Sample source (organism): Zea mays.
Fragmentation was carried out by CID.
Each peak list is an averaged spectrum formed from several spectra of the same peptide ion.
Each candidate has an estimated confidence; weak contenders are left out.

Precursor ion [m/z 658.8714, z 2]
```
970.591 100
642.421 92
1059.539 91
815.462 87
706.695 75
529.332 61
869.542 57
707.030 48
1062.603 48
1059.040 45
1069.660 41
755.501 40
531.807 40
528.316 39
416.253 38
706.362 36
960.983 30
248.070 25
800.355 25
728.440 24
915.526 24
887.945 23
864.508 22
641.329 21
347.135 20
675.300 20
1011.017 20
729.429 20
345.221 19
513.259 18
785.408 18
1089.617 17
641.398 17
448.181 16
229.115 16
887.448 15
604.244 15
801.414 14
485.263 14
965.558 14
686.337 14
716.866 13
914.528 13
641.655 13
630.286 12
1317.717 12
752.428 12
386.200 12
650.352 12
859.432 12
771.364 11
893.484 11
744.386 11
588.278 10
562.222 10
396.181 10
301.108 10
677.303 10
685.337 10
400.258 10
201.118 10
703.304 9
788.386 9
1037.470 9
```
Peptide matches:
#1 SC[+57.0215]VTNLLIAIGR 0.99
Mods: carbamidomethylation on C2; Calculated monoisotopic mass: 1315.7282 Da; Cleavages seen: 8 of 11; Residues whose order the peaks leave open: S1-C2, I10-R12
Explained peaks: {"b2": 248.070, "y3": 345.221, "b3": 347.135, "y4": 416.253, "b4": 448.181, "y5": 529.332, "b5": 562.222, "y6": 642.421, "precursor-NH3²⁺": 650.352, "b6": 675.300, "y7": 755.501, "b7-NH3": 771.364, "b7": 788.386, "y8": 869.542, "y9": 970.591, "y10": 1069.660}